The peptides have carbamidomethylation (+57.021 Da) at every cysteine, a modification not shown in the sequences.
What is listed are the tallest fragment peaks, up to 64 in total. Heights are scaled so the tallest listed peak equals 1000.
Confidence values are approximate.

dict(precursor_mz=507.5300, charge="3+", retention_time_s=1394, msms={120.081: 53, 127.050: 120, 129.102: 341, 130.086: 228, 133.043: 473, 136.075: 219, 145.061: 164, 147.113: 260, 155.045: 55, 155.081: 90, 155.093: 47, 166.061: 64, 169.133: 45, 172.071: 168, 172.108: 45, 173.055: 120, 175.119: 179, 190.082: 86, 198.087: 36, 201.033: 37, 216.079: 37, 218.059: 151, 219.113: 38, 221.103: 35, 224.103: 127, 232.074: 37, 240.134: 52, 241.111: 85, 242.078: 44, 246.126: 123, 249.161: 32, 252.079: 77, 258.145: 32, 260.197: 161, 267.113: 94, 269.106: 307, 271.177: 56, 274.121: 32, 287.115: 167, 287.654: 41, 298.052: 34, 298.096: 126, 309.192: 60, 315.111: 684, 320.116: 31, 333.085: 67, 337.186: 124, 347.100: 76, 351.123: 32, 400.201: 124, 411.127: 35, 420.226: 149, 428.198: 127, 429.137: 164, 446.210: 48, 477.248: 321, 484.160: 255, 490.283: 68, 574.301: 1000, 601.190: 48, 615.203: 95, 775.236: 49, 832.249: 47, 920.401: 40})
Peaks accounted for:
y5	574.301
PGC internal	315.111
immonium C(cam)	133.043
y1-18	129.102
y4	477.248
y1	147.113
HCAD internal	484.160
y1-17	130.086
a2	145.061
CMH internal	429.137
y2	260.197
y3	420.226
PGCL internal	428.198
b2	173.055
CAD internal	347.100
b3	333.085
b2-18	155.045
b5	601.190
b7	832.249
y5(2+)	287.654
y8	920.401
First choice: DGCMHCADPGCLK
Chance of being right: 0.99
PTMs: only the fixed ones
Theoretical neutral mass: 1519.5676 Da
Intensity explained: 58%
Protein: Formate dehydrogenase iron-sulfur subunit (fdoH, B4F0S3)
Taxon: Proteus mirabilis
Observed mass: 1519.568 Da
Order not fixed by the main ion series: D1-G2, M4-H5, C6-A7

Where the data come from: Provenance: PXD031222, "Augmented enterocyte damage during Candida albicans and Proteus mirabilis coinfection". The study covers Candida albicans and Proteus mirabilis HI4320. Experimental condition: strain: HI4320; medium: KBM cell culture medium; treatment: none (unconditioned medium); time: 5 h. The enzyme used for digestion was trypsin. MS instrument: Q Exactive HF.